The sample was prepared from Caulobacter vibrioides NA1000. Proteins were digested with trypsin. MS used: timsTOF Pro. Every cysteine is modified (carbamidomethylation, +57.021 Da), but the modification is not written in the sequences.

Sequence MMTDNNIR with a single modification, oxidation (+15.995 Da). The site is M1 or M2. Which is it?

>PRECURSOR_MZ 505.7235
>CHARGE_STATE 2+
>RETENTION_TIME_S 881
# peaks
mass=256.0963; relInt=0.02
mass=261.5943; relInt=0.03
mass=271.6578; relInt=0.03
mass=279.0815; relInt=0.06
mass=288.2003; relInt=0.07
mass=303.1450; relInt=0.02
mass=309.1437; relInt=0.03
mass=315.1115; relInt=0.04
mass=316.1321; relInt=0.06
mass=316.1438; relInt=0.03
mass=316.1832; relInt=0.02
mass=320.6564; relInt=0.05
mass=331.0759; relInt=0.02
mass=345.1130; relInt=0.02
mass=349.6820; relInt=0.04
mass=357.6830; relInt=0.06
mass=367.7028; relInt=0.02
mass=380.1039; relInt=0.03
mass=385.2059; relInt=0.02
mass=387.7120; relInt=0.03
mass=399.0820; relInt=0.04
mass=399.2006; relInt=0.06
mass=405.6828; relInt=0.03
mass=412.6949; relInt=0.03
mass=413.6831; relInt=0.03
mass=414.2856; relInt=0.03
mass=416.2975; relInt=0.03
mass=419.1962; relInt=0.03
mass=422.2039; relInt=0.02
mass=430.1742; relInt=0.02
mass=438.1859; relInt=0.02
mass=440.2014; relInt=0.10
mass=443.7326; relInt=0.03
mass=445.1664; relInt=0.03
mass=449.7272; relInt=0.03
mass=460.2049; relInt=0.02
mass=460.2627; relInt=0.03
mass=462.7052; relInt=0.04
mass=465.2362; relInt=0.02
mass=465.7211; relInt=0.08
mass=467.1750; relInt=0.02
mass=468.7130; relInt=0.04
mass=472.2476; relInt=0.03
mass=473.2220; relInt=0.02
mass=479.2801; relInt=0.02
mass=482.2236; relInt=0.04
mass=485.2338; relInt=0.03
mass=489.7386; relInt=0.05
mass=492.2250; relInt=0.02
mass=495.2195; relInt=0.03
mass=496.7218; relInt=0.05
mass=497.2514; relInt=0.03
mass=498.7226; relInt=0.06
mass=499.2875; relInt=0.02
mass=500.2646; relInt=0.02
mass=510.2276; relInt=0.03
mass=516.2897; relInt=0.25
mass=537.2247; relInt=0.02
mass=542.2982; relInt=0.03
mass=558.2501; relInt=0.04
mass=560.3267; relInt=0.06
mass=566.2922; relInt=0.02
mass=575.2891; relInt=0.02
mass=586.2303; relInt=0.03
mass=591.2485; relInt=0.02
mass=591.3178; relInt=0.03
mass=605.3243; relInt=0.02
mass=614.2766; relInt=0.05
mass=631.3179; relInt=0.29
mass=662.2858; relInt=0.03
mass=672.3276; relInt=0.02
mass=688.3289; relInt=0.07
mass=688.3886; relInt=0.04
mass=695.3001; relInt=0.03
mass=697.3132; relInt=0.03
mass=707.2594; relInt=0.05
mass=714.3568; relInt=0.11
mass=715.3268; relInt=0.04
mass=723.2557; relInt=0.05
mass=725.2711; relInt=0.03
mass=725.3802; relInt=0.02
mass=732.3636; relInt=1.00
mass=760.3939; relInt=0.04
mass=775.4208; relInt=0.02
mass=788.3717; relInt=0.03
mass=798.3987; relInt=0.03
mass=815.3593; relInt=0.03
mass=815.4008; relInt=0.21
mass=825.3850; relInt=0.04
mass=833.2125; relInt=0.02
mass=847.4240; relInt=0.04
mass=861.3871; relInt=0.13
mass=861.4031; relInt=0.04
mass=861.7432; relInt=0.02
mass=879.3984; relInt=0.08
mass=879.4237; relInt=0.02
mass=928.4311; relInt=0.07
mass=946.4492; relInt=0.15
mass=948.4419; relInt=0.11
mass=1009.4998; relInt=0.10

Placement on M2 fits y7^2 at 440.2014 and y7 at 879.3984; placement on M1 does not. Assigned site M2: MM(ox)TDNNIR.

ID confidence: high, 99%
Peak assignments: 279.08 b2 | 288.20 y2 | 316.13 b3-CH4SO | 357.68 y6-H2O^2 | 440.20 y7^2 | 445.17 internal-TDNN | 496.72 parent-H2O^2 | 516.29 y4 | 631.32 y5 | 714.36 y6-H2O | 715.33 y6-NH3 | 723.26 b6 | 732.36 y6 | 815.40 y7-CH4SO | 861.39 y7-H2O | 879.40 y7